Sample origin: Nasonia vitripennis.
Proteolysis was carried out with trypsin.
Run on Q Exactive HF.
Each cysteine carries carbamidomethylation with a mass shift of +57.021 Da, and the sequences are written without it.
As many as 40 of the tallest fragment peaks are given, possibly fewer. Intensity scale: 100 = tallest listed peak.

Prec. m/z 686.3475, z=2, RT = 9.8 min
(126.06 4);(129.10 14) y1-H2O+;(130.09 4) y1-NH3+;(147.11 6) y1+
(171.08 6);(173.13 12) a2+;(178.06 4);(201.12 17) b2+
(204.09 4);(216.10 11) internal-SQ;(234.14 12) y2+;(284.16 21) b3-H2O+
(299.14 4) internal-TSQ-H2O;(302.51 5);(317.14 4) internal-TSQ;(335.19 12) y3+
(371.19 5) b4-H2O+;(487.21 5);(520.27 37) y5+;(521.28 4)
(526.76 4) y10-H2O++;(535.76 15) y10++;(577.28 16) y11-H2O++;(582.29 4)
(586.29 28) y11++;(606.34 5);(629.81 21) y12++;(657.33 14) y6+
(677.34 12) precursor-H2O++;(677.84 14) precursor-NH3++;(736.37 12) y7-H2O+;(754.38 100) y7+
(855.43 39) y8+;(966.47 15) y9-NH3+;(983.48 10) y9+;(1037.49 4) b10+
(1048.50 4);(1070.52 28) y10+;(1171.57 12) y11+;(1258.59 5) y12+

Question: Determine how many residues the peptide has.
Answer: 13 amino acid residues.

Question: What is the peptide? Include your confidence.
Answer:
- LSTSQTPHGQTSK: 0.99

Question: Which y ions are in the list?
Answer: y1, y2, y3, y5, y6, y7, y8, y9, y10, y11 and y12.

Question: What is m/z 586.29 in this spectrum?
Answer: What appears at m/z 586.29 is y11++, namely the last 11 residues (TSQTPHGQTSK), charge 2+.

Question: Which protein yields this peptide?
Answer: carnitine O-palmitoyltransferase (100121693, A0A7M7TAB8), residues 703 to 715.